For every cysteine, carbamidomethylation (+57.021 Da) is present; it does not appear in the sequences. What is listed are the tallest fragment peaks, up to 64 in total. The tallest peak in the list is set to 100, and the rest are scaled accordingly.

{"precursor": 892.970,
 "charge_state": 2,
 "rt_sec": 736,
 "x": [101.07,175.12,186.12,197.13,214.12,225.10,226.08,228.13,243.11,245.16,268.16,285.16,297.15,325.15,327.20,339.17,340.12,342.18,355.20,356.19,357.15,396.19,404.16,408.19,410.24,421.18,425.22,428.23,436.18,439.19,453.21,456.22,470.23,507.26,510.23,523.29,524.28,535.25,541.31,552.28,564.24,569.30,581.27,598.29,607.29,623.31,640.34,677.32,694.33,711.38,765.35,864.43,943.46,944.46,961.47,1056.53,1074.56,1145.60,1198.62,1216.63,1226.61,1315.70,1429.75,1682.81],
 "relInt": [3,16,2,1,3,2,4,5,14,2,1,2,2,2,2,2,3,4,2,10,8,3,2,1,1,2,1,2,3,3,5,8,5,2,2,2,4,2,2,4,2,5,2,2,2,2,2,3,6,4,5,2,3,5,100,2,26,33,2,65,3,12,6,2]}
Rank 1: INQNVAALPVASSVMDR [99%]
PTMs: none; Calculated monoisotopic mass: 1783.9251 Da; Observed mass: 1783.925 Da; Residues whose order the peaks leave open: I1-N2, A11-S12, S13-V14, M15-D16
Marked peaks: 101.07 [Q immonium], 175.12 [y1], 186.12 [internal NV-CO], 197.13 [internal PV], 214.12 [internal NV], 228.13 [b2], 243.11 [internal NQ], 268.16 [internal PVA], 285.16 [internal NVA], 339.17 [b3-NH3], 342.18 [internal QNV], 355.20 [internal PVAS], 356.19 [b3], 357.15 [internal NQN], 404.16 [y3-NH3], 421.18 [y3], 453.21 [b4-NH3], 456.22 [internal NQNV], 470.23 [b4], 541.31 [a5], 552.28 [b5-NH3], 569.30 [b5], 607.29 [y5], 623.31 [b6-NH3], 640.34 [b6], 711.38 [b7], 765.35 [y7], 864.43 [y8], 943.46 [y9-H2O], 944.46 [y9-NH3], 961.47 [y9], 1074.56 [y10], 1145.60 [y11], 1198.62 [y12-H2O], 1216.63 [y12], 1315.70 [y13], 1429.75 [y14]

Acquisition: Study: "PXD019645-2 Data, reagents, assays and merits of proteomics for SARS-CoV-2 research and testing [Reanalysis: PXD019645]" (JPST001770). The peptides result from digestion with trypsin. MS/MS acquired on Orbitrap Fusion Lumos.